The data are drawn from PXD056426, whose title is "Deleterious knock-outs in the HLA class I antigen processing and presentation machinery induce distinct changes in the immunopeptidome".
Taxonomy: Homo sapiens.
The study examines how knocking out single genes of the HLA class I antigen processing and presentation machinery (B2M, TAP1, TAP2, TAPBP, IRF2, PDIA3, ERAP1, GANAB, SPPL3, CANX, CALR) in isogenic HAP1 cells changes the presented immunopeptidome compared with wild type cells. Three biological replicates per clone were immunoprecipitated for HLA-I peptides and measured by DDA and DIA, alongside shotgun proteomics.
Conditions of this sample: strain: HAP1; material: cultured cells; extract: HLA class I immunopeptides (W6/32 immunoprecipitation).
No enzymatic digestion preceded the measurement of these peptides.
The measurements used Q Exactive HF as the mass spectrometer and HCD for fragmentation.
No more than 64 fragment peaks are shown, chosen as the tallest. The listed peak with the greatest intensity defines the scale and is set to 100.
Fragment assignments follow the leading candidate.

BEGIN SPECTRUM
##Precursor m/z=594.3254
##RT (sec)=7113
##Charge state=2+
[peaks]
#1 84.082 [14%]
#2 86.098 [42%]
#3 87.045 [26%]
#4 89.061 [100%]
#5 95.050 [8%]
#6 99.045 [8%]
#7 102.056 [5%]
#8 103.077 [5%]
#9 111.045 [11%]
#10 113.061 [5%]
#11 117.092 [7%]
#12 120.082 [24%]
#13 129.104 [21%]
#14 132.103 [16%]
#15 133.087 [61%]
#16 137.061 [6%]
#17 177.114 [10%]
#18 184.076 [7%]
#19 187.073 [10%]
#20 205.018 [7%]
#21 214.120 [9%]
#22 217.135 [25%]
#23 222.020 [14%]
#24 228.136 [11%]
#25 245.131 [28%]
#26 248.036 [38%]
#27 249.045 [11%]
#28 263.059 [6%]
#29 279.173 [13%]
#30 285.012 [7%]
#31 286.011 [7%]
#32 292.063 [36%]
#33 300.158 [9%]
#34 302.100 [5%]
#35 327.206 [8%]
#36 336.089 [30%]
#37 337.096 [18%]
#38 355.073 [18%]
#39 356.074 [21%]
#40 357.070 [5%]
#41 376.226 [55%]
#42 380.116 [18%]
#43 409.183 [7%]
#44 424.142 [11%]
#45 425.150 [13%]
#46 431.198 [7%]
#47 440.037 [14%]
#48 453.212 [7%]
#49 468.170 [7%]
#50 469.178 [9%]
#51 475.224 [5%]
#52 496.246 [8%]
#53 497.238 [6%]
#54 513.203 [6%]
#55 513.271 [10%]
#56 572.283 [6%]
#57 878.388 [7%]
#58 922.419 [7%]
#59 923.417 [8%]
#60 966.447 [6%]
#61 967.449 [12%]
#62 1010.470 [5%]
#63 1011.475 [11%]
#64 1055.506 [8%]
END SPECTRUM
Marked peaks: 86.098 [immonium L/I], 102.056 [immonium E], 120.082 [immonium F], 132.103 [y1], 187.073 [b2], 279.173 [y2], 300.158 [b3], 376.226 [y3], 496.246 [b5-NH3], 513.271 [b5]
Best match: GEINVIGEPFL
Reliability: firm
Mods: none; Chemical formula: C55H86N12O17; Calculated monoisotopic mass: 1186.6234 Da; Error: +10.8 ppm; Share of listed intensity explained: 20%; Cleavages seen: 6 of 10; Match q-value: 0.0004; Protein: DNA replication licensing factor MCM4 (MCM4, P33991); Residues: 198-208; Taxon: Homo sapiens; Observed mass: 1186.636 Da; Residues the ladder does not order: G1-E2, N4-V5, I6-E8